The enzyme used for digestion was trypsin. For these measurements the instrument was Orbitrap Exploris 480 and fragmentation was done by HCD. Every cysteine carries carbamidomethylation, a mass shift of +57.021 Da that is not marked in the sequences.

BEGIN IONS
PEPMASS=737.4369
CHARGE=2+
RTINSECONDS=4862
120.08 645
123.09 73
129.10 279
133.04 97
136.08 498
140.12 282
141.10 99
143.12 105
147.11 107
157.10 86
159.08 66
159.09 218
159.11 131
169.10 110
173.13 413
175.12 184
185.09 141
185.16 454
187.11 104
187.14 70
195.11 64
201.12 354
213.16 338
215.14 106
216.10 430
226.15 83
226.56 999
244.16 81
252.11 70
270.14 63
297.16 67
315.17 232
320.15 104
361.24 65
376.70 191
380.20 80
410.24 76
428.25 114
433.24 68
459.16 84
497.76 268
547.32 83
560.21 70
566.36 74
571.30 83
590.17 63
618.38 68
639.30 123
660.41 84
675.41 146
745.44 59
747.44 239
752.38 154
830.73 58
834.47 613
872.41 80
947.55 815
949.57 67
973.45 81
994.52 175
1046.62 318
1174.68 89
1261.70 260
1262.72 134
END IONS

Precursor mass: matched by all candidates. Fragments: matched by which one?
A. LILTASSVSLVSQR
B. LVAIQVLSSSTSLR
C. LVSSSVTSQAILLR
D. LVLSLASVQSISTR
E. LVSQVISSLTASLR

Final answer: E, LVSQVISSLTASLR.

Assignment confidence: firm, 99%
Fragment annotation:
ion	m/z
y1	175.12
a2	185.16
b2	213.16
internal VSQ-H2O	297.16
internal VSQ	315.17
b4-H2O	410.24
b4	428.25
y5	547.32
y6	660.41
y7	747.44
y8	834.47
y9	947.55
y10	1046.62
y11	1174.68
y12	1261.70